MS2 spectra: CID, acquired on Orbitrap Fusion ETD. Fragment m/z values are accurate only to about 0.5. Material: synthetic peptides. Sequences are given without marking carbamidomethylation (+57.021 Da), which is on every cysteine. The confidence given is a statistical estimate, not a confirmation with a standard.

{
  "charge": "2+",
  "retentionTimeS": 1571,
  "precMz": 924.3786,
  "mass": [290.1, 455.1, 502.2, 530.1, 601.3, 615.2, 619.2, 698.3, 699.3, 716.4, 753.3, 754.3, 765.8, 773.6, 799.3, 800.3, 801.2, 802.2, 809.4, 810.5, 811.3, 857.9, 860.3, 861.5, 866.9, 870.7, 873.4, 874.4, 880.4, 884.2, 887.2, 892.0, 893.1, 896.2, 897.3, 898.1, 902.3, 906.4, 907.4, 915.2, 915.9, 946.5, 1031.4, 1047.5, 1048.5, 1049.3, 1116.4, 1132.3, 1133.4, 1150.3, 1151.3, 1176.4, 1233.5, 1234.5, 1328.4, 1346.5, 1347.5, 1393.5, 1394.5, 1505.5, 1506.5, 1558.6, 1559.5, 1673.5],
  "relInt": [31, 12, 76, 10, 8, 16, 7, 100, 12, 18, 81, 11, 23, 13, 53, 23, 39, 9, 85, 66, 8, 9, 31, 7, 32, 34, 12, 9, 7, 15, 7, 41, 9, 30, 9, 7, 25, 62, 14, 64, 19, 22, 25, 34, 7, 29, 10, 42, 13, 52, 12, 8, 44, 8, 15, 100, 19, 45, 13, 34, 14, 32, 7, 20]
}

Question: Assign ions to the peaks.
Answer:
290.1 y2
455.1 b4
502.2 y4
601.3 y5
615.2 b5
698.3 y6
699.3 y6 13C
765.8 y13(2+)
799.3 y7
800.3 y7 13C
801.2 b7
802.2 b7 13C
809.4 y14(2+)
857.9 y15-H2O(2+)
866.9 y15(2+)
884.2 b8-H2O
902.3 b8
915.2 precursor-H2O(2+)
946.5 y8
1031.4 b9-H2O
1047.5 y9
1048.5 y9 13C
1049.3 b9
1132.3 b10-H2O
1133.4 b10-H2O 13C
1150.3 b10
1151.3 b10 13C
1176.4 y10
1233.5 y11
1234.5 y11 13C
1328.4 b12-H2O
1346.5 b12
1347.5 b12 13C
1393.5 y12
1394.5 y12 13C
1558.6 b14
1559.5 b14 13C
1673.5 b15

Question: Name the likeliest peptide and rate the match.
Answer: DDSHCGETFTPVPDDR
ID confidence: 99%